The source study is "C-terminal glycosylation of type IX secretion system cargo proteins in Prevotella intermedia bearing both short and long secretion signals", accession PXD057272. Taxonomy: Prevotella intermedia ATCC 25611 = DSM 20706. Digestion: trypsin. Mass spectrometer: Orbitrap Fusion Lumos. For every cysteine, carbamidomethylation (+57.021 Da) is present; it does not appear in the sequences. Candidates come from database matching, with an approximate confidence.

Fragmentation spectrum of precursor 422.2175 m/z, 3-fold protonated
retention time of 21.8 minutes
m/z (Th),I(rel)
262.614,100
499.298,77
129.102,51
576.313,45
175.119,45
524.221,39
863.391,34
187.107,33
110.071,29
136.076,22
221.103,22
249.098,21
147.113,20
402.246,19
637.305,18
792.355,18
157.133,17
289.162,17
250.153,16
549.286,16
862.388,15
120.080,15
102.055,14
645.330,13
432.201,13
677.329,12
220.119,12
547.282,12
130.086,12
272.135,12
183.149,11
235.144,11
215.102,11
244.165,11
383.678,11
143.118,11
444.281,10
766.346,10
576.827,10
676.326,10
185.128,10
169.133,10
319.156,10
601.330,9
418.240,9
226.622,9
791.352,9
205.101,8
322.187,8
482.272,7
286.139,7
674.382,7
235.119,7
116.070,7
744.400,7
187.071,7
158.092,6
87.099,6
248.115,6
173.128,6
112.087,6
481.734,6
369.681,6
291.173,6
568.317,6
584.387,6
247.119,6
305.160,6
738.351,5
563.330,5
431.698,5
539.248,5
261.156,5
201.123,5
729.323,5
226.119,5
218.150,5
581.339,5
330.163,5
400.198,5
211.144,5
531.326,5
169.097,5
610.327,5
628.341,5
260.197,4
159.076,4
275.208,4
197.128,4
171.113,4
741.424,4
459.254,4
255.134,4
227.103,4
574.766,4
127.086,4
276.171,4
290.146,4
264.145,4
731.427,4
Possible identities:
#1 HRDDLEPINR, 99%
Formula: C52H85N19O18
Calculated mass: 1263.6320 Da
Precursor error: -1.0 ppm
Backbone bonds with an ion: 7 of 9
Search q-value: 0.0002
Cleavage: one end was not made by the enzyme
Stretches of unproven order: H1-D3
Fragment ions:
175.119,y1 +R
289.162,y2 +N
402.246,y3 +I
499.298,y4 +P
250.153,y4 2+
628.341,y5 +E
741.424,y6 +L
205.101,b3 2+ +HRD
524.221,b4 +D
262.614,b4 2+
637.305,b5 +L
319.156,b5 2+
766.346,b6 +E
383.678,b6 2+
432.201,b7 2+ +P
158.092,y1-NH3
272.135,y2-NH3
482.272,y4-NH3
610.327,y5-H2O
738.351,a6
102.055,imm E
110.071,imm H
112.087,imm R-NH3